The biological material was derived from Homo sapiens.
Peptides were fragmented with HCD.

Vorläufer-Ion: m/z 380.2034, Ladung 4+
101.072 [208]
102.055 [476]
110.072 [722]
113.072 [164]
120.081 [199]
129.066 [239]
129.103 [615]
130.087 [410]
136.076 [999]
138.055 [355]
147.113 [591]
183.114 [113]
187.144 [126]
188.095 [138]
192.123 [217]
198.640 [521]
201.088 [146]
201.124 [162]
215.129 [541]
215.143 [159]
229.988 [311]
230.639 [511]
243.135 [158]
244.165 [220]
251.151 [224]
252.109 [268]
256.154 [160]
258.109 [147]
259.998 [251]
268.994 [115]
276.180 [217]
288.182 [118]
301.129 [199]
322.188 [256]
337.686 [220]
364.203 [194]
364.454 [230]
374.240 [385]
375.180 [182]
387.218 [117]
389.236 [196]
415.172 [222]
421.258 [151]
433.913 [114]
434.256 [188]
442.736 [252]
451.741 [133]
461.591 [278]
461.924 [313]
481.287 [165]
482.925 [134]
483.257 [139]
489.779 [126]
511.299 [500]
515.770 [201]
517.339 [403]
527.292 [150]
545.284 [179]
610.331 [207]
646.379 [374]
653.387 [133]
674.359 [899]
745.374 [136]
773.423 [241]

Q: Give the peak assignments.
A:
ion	m/z
imm. E	102.055
imm. H	110.072
y1-H2O	129.103
y1-NH3	130.087
imm. Y	136.076
y1	147.113
b3 2+	188.095
y4 2+	256.154
internal-GAE	258.109
y5 2+	337.686
p-CH4SO 4+	364.203
p-CH4SO 4+ iso1	364.454
y3	374.240
b3	375.180
y6 2+	387.218
internal-YHN	415.172
y11 3+	433.913
y7-H2O 2+	442.736
y7 2+	451.741
b5-CH4SO	481.287
y12 3+	482.925
y12 3+ iso1	483.257
y4	511.299
y9 2+	515.770
b5	545.284
y5	674.359
b7	745.374
y6	773.423

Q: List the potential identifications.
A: AM(ox)RIGAEVYHNLK (near certain)

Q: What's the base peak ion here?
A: m/z 136.076: imm. Y, the immonium ion of tyrosine.

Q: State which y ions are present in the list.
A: y1, y3, y4, y5, y6, y7, y9, y11 and y12.